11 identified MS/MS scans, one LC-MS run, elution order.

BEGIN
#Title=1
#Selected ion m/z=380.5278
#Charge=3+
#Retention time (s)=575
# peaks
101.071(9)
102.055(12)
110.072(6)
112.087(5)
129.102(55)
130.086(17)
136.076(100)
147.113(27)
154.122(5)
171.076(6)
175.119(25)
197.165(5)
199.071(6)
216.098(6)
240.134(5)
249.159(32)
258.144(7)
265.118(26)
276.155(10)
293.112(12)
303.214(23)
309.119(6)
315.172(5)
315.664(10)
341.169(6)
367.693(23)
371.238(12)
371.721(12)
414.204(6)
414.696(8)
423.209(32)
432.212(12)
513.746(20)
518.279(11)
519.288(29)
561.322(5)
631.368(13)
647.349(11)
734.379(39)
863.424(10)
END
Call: LYESQSEKR, 0.99
Molecular formula: C48H78N14O18
Bond coverage: 7 of 8
Residues the ladder does not order: S6-E7
Fragment annotation: 101.071 -> Q immonium, 102.055 -> E immonium, 112.087 -> R-NH3 immonium, 136.076 -> Y immonium, 175.119 -> y1, 216.098 -> int(SQ), 240.134 -> int(EK-H2O), 249.159 -> a2, 258.144 -> int(EK), 265.118 -> int(YE-CO), 293.112 -> int(YE), 303.214 -> y2, 315.172 -> y5-H2O²⁺, 315.664 -> y5-NH3²⁺, 367.693 -> y6²⁺, 423.209 -> y7-H2O²⁺, 432.212 -> y7²⁺, 513.746 -> y8²⁺, 519.288 -> y4, 647.349 -> y5, 734.379 -> y6, 863.424 -> y7

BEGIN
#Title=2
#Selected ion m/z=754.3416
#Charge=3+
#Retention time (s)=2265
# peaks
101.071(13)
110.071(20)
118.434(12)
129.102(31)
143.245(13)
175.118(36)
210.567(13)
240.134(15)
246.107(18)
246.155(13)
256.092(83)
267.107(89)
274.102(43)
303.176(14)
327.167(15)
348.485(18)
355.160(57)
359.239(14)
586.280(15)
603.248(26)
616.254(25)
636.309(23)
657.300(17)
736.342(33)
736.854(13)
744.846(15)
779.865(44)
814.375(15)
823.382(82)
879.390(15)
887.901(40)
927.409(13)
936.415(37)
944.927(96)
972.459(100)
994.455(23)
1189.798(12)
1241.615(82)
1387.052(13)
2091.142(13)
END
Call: [+42.0106]-SGSVNESSAENGKPFASSGHGGR, 0.90
Molecular formula: C91H141N31O37
Bond coverage: 10 of 22
Residues the ladder does not order: S1-S3, A9-E10, N11-K13, P14-A16, S17-G22
Fragment annotation: 110.071 -> H immonium, 175.118 -> y1, 246.107 -> a3, 256.092 -> b3-H2O, 274.102 -> b3, 355.160 -> b4-H2O, 616.254 -> b6, 636.309 -> y13²⁺, 657.300 -> y7, 736.342 -> y15²⁺, 779.865 -> y16²⁺, 814.375 -> y17-H2O²⁺, 823.382 -> y17²⁺, 879.390 -> y18-NH3²⁺, 887.901 -> y18²⁺, 936.415 -> y19-NH3²⁺, 944.927 -> y19²⁺, 972.459 -> y10, 994.455 -> y20²⁺

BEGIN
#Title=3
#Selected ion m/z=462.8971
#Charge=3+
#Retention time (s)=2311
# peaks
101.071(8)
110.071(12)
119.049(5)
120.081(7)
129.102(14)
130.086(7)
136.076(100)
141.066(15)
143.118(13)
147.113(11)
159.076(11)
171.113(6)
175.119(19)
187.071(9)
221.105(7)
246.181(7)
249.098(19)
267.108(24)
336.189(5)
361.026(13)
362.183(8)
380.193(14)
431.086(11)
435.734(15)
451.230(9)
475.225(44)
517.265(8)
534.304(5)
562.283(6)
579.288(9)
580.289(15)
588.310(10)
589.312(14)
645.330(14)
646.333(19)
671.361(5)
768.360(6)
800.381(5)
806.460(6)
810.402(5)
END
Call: EHIAQYGLGNER, 0.99
Molecular formula: C59H91N19O20
Bond coverage: 8 of 11
Residues the ladder does not order: E1-H2, G9-E11
Fragment annotation: 101.071 -> Q immonium, 110.071 -> H immonium, 136.076 -> Y immonium, 143.118 -> int(GL-CO), 171.113 -> int(GL), 175.119 -> y1, 249.098 -> b2-H2O, 267.108 -> b2, 362.183 -> b3-H2O, 380.193 -> b3, 451.230 -> b4, 475.225 -> y4, 579.288 -> b5, 588.310 -> y5, 645.330 -> y6

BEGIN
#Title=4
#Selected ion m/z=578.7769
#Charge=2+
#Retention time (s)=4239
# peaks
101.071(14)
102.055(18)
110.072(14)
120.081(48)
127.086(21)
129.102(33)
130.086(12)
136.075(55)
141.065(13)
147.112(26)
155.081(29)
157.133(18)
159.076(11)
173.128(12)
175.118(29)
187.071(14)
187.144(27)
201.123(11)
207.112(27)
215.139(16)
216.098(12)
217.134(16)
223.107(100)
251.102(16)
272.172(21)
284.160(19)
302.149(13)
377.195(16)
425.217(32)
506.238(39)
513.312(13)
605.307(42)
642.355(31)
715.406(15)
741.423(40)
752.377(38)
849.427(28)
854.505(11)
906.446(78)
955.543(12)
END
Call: SYGPFVEAMR, 0.99
Molecular formula: C52H77N13O15S
Bond coverage: 7 of 9
Organism: Marchantia polymorpha
Residues the ladder does not order: S1-Y2, A8-M9
Fragment annotation: 102.055 -> E immonium, 120.081 -> F immonium, 127.086 -> int(GP-CO), 136.075 -> Y immonium, 155.081 -> int(GP), 175.118 -> y1, 223.107 -> a2, 251.102 -> b2, 302.149 -> int(GPF), 377.195 -> y3, 425.217 -> y7²⁺, 506.238 -> y4, 605.307 -> y5, 752.377 -> y6, 849.427 -> y7, 906.446 -> y8

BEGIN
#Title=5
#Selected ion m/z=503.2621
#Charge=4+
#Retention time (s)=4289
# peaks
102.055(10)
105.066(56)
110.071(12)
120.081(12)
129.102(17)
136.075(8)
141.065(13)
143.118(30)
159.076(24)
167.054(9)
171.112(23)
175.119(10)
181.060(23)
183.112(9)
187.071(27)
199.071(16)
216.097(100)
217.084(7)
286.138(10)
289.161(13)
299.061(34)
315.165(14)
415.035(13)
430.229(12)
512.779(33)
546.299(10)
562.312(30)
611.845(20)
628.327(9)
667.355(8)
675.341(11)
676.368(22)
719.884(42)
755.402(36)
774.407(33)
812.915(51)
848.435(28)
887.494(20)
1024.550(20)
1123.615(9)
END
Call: SQVADASEVVHIVEKENR, 0.99
Molecular formula: C84H140N26O31
Bond coverage: 15 of 17
Residues the ladder does not order: S1-Q2, K15-E16
Fragment annotation: 102.055 -> E immonium, 110.071 -> H immonium, 141.065 -> int(AS-H2O), 143.118 -> int(VA-CO), 159.076 -> int(AS), 171.112 -> int(VA), 175.119 -> y1, 187.071 -> int(AD), 199.071 -> b2-NH3, 216.097 -> b2, 286.138 -> int(VAD), 289.161 -> y2, 315.165 -> b3, 512.779 -> y8²⁺, 546.299 -> y4, 562.312 -> y9²⁺, 611.845 -> y10²⁺, 675.341 -> y5, 676.368 -> y11²⁺, 719.884 -> y12²⁺, 755.402 -> y13²⁺, 774.407 -> y6, 812.915 -> y14²⁺, 848.435 -> y15²⁺, 887.494 -> y7, 1024.550 -> y8, 1123.615 -> y9

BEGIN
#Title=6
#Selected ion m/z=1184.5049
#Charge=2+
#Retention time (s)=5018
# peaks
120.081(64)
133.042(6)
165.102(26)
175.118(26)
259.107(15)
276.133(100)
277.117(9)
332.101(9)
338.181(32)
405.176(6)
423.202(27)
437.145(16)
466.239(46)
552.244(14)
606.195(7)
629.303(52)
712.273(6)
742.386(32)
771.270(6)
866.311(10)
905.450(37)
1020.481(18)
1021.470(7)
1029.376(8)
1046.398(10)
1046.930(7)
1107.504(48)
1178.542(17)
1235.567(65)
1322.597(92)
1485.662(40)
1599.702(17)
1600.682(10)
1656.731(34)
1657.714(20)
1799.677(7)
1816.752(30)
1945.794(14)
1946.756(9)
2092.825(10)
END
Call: FQFEC[+57.0215]GNYSGASDYLYQYR, 0.99
Molecular formula: C107H142N26O34S
Bond coverage: 17 of 18
Organism: Marchantia polymorpha
Residues the ladder does not order: F1-Q2
Fragment annotation: 120.081 -> F immonium, 133.042 -> C(cam) immonium, 175.118 -> y1, 259.107 -> b2-NH3, 276.133 -> b2, 277.117 -> int(FE), 332.101 -> int(C[+57.0215]GN), 338.181 -> y2, 405.176 -> int(QFE), 423.202 -> b3, 437.145 -> int(FEC[+57.0215]), 466.239 -> y3, 552.244 -> b4, 629.303 -> y4, 712.273 -> b5, 742.386 -> y5, 866.311 -> b7-NH3, 905.450 -> y6, 1020.481 -> y7, 1029.376 -> b8-NH3, 1046.398 -> b8, 1046.930 -> y17²⁺, 1107.504 -> y8, 1178.542 -> y9, 1235.567 -> y10, 1322.597 -> y11, 1485.662 -> y12, 1599.702 -> y13, 1656.731 -> y14, 1816.752 -> y15, 1945.794 -> y16

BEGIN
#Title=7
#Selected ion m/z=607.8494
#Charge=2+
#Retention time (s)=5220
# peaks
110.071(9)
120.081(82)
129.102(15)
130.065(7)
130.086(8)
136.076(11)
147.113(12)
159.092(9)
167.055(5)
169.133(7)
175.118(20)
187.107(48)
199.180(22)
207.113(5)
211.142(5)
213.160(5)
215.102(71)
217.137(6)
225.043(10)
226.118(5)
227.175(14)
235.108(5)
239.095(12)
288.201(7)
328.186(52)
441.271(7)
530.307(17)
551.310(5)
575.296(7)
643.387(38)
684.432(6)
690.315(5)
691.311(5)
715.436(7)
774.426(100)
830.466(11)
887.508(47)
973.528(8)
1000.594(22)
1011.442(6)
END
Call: DVLIMLNQIR, 0.99
Molecular formula: C53H95N15O15S
Bond coverage: 7 of 9
Residues the ladder does not order: D1-V2, N7-Q8
Fragment annotation: 175.118 -> y1, 187.107 -> a2, 199.180 -> int(LI-CO), 213.160 -> int(VL), 215.102 -> b2, 227.175 -> int(LI), 288.201 -> y2, 328.186 -> b3, 441.271 -> b4, 530.307 -> y4, 643.387 -> y5, 774.426 -> y6, 887.508 -> y7, 1000.594 -> y8

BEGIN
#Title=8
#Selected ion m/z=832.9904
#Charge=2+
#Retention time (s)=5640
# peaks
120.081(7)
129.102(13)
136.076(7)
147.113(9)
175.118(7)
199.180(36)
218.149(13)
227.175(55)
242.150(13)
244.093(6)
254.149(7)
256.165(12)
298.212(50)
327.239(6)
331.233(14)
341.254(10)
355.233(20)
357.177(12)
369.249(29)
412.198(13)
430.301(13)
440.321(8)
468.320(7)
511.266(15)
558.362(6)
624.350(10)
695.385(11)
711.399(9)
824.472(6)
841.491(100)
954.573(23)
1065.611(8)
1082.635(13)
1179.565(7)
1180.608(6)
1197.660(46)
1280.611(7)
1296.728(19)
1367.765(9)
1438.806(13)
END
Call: LLAAVDQLPWQVLAK, 0.99
Molecular formula: C79H129N19O20
Bond coverage: 12 of 14
Organism: Marchantia polymorpha
Residues the ladder does not order: P9-W10
Fragment annotation: 129.102 -> y1-H2O, 147.113 -> y1, 199.180 -> a2, 218.149 -> y2, 227.175 -> b2, 242.150 -> int(QL), 244.093 -> int(DQ), 256.165 -> int(LAA), 298.212 -> b3, 331.233 -> y3, 341.254 -> a4, 355.233 -> int(LAAV), 357.177 -> int(DQL), 369.249 -> b4, 412.198 -> int(PWQ), 430.301 -> y4, 440.321 -> a5, 468.320 -> b5, 511.266 -> int(PWQV), 558.362 -> y5, 624.350 -> int(PWQVL), 695.385 -> int(PWQVLA), 711.399 -> b7, 841.491 -> y7, 954.573 -> y8, 1065.611 -> y9-NH3, 1082.635 -> y9, 1197.660 -> y10, 1296.728 -> y11, 1367.765 -> y12, 1438.806 -> y13

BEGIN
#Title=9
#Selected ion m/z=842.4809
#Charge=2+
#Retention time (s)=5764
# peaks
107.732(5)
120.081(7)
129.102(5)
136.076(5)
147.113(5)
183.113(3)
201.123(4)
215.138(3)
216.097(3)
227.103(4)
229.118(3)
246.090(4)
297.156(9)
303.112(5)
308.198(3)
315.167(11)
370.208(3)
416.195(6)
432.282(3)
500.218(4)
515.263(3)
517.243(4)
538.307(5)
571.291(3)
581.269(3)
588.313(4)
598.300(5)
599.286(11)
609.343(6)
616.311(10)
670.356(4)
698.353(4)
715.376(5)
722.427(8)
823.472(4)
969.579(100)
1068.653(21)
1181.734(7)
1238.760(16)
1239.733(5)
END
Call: VTNMGLVPPIMVALTK, 0.99
Molecular formula: C76H134N18O20S2
Bond coverage: 8 of 15
Residues the ladder does not order: V1-T2, P8-V12, A13-T15
Fragment annotation: 129.102 -> y1-H2O, 147.113 -> y1, 183.113 -> b2-H2O, 201.123 -> b2, 215.138 -> int(LT), 216.097 -> int(TN), 246.090 -> int(NM), 297.156 -> b3-H2O, 303.112 -> int(NMG), 308.198 -> int(PPI), 315.167 -> b3, 416.195 -> int(NMGL), 432.282 -> y4, 538.307 -> int(PPIMV), 598.300 -> b6-H2O, 599.286 -> b6-NH3, 609.343 -> int(PPIMVA), 616.311 -> b6, 698.353 -> b7-NH3, 715.376 -> b7, 969.579 -> y9, 1068.653 -> y10, 1181.734 -> y11, 1238.760 -> y12

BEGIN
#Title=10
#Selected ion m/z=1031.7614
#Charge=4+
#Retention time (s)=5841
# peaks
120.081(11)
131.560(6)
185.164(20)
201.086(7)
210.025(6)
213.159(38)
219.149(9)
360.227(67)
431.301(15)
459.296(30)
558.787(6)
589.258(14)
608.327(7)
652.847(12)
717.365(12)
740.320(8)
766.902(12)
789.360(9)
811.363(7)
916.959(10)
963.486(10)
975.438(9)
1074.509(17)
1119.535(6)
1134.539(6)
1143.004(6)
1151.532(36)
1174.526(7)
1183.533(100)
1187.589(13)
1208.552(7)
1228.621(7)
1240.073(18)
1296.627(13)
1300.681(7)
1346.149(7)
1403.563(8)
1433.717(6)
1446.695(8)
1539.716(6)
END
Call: VIFVPDYNVSVAEVLIPASELSQHISTAGM[+15.9949]EASGTSNM[+15.9949]K, 0.90
Molecular formula: C179H287N45O62S2
Bond coverage: 10 of 38
Organism: Marchantia polymorpha
Residues the ladder does not order: V1-I2, P5-E13, P17-I25, S26-E31, S33-K39
Fragment annotation: 120.081 -> F immonium, 185.164 -> a2, 201.086 -> int(AE), 213.159 -> b2, 360.227 -> b3, 431.301 -> a4, 459.296 -> b4, 589.258 -> int(PDYNV), 740.320 -> y7, 789.360 -> y23³⁺, 811.363 -> y8, 1151.532 -> y23-CH4SO²⁺, 1174.526 -> y23-H2O²⁺, 1183.533 -> y23²⁺, 1240.073 -> y24²⁺, 1296.627 -> y25²⁺, 1346.149 -> y26²⁺, 1403.563 -> y14, 1433.717 -> b13

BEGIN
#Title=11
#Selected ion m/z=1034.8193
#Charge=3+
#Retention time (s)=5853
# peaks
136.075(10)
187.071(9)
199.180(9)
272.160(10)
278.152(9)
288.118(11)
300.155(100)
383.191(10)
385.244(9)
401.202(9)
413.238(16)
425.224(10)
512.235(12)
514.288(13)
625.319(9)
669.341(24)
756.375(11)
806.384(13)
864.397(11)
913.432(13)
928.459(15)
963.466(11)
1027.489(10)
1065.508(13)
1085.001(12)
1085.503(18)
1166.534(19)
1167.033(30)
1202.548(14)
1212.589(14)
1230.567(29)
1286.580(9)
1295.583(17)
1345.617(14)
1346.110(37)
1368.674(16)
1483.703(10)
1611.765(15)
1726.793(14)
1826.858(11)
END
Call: ADLLTEGAYDEVVDGADGVFHTASPFFMK, 0.99
Molecular formula: C140H204N32O46S
Bond coverage: 20 of 28
Organism: Marchantia polymorpha
Residues the ladder does not order: A1-D2, G7-A8, E11-V12, G15-A16, G18-V19, T22-A23, P25-F26, M28-K29
Fragment annotation: 136.075 -> Y immonium, 187.071 -> b2, 272.160 -> a3, 278.152 -> y2, 288.118 -> int(TEG), 300.155 -> b3, 385.244 -> a4, 401.202 -> int(LTEG), 413.238 -> b4, 425.224 -> y3, 514.288 -> b5, 625.319 -> b6-H2O, 669.341 -> y5, 756.375 -> y6, 806.384 -> y15²⁺, 913.432 -> y17²⁺, 928.459 -> y8, 1027.489 -> y19²⁺, 1065.508 -> y9, 1085.001 -> y20²⁺, 1085.503 -> y20²⁺ isotope, 1166.534 -> y21²⁺, 1167.033 -> y21²⁺ isotope, 1212.589 -> y10, 1230.567 -> y23²⁺, 1286.580 -> y24-NH3²⁺, 1345.617 -> y25²⁺, 1346.110 -> y25²⁺ isotope, 1368.674 -> y12, 1483.703 -> y13, 1611.765 -> y15, 1726.793 -> y16

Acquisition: The sample was obtained from Marchantia polymorpha. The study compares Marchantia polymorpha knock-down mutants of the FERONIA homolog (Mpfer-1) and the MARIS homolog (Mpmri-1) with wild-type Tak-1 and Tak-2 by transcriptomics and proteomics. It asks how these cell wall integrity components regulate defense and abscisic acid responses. Proteins were cut into peptides with trypsin. Spectra from Q Exactive Plus, fragmentation method HCD.